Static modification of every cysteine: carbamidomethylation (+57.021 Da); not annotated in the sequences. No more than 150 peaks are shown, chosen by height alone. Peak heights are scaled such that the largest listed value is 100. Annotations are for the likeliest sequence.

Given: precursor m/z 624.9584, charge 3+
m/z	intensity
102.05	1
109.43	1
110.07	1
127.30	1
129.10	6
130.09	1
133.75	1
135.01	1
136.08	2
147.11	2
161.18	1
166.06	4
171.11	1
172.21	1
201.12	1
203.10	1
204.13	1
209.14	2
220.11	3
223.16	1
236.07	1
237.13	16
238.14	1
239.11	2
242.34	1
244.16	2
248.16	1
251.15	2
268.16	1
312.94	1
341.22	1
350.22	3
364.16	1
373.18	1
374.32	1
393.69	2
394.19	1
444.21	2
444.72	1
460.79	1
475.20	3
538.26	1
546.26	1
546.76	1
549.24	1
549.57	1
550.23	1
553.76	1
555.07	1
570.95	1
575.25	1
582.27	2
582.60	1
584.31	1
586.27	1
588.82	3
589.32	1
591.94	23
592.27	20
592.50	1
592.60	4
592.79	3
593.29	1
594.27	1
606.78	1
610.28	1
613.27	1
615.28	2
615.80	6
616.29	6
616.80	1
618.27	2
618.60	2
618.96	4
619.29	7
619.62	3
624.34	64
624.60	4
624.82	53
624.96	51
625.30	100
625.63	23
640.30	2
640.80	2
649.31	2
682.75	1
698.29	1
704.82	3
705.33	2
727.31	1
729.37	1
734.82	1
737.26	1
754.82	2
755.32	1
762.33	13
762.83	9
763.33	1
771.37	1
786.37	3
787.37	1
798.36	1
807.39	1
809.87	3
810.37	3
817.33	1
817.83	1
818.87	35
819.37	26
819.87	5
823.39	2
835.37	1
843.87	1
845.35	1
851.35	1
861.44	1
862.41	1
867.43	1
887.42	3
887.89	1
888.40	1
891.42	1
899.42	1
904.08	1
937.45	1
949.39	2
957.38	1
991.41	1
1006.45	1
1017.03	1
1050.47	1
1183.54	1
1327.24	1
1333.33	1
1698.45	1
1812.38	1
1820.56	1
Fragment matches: 147.11 is y1 +K | 204.13 is y2 +G | 649.31 is y5 +CER | 786.37 is y6 +H | 393.69 is y6 2+ | 887.42 is y7 +T | 444.21 is y7 2+ | 1050.47 is y8 +Y | 640.30 is y10 2+ +TQ | 704.82 is y11 2+ +E | 762.33 is y12 2+ +D | 818.87 is y13 2+ +I | 591.94 is y14 3+ +H | 237.13 is b2 +VH | 350.22 is b3 +I | 823.39 is b7 | 835.37 is b13 2+ | 129.10 is y1-H2O | 130.09 is y1-NH3 | 809.87 is y13-H2O 2+ | 209.14 is a2 | 618.96 is prec-H2O 3+ | 619.29 is prec-NH3 3+ | 624.96 is prec 3+ | 223.16 is HI-CO internal | 239.11 is TH internal | 251.15 is HI internal | 102.05 is imm(E) | 110.07 is imm(H) | 136.08 is imm(Y) | 238.14 is b2 isotope | 394.19 is y6 2+ isotope | 444.72 is y7 2+ isotope | 592.27 is y14 3+ isotope | 592.60 is y14 3+ 2nd isotope | 619.62 is prec-NH3 3+ isotope | 625.30 is prec 3+ isotope | 625.63 is prec 3+ 2nd isotope | 640.80 is y10 2+ isotope | 762.83 is y12 2+ isotope | 763.33 is y12 2+ 2nd isotope | 787.37 is y6 isotope | 810.37 is y13-H2O 2+ isotope | 819.37 is y13 2+ isotope | 819.87 is y13 2+ 2nd isotope
Putative IDs:
1) VHIDETQYTHCERGK - 99%
Mods: only the fixed ones | Calculated monoisotopic mass: 1871.8584 Da | Explained intensity: 63% | Neutral mass: 1871.853 Da

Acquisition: Sample details: run type: standard. Precursors were fragmented using HCD. Source: synthetic peptides.